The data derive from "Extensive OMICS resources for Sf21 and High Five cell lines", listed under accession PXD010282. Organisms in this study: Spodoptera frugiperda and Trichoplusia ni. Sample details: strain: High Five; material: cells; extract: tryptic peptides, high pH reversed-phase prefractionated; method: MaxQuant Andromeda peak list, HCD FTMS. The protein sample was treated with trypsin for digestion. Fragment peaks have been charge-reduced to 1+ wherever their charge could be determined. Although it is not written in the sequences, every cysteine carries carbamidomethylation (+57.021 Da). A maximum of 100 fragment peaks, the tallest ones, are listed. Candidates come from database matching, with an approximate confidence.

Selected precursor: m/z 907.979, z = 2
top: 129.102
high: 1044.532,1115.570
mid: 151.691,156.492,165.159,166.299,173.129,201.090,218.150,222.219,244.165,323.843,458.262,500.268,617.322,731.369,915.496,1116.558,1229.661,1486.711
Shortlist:
1. SLKEELAEALNAQAEAK 0.99
Modified residues: none
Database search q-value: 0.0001
Source protein: A-kinase anchor protein 1, mitochondrial (LOC113506974, A0A7E5WYR7)
Location: 43-59
Measured neutral mass: 1813.943 Da
Stretches of unproven order: S1-E4, E5-L6, A9-L10, A12-E15, A16-K17
Annotated peaks:
- y1-H2O, 129.102
- a2, 173.129
- y2, 218.150
- b4, 458.262
- internal LKEE, 500.268
- y6, 617.322
- y7, 731.369
- y9, 915.496
- y10, 1044.532
- y11, 1115.570